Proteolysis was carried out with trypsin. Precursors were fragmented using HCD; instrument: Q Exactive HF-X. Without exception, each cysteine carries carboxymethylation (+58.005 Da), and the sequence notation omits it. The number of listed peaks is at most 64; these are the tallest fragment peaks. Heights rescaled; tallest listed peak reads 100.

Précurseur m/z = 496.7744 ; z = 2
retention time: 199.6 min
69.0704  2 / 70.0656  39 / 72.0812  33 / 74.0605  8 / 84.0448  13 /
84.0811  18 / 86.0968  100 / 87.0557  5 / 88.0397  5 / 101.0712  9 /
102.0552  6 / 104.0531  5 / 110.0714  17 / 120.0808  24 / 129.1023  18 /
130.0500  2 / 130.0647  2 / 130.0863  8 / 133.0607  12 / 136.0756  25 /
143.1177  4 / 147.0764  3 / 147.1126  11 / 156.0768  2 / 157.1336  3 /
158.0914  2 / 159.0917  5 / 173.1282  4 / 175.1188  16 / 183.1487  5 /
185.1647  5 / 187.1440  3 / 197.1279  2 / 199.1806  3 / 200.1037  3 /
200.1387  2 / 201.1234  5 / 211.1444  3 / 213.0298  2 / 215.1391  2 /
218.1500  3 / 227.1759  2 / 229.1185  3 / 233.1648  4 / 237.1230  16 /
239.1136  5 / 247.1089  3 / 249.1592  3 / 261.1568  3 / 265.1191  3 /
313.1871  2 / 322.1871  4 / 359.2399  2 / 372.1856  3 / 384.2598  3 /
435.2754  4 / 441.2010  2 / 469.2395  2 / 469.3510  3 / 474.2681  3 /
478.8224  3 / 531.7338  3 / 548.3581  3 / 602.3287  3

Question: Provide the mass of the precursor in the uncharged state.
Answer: 991.534 Da, the result of (m/z minus 1.00728) times 2.

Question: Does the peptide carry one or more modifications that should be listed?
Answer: No, none to report.

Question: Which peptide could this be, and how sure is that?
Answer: TVEDIFLR, probability 90%

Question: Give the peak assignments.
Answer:
- 175.1188: y1
- 435.2754: y3
- 548.3581: y4
- 201.1234: b2
- 158.0914: y1-NH3
- 74.0605: a1
- 173.1282: a2
- 72.0812: imm(V)
- 84.0448: imm(E-H2O)
- 86.0968: imm(L/I)
- 88.0397: imm(D)
- 102.0552: imm(E)
- 120.0808: imm(F)

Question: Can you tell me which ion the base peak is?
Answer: It is imm(L/I) at m/z 86.0968: the immonium ion of leucine or isoleucine.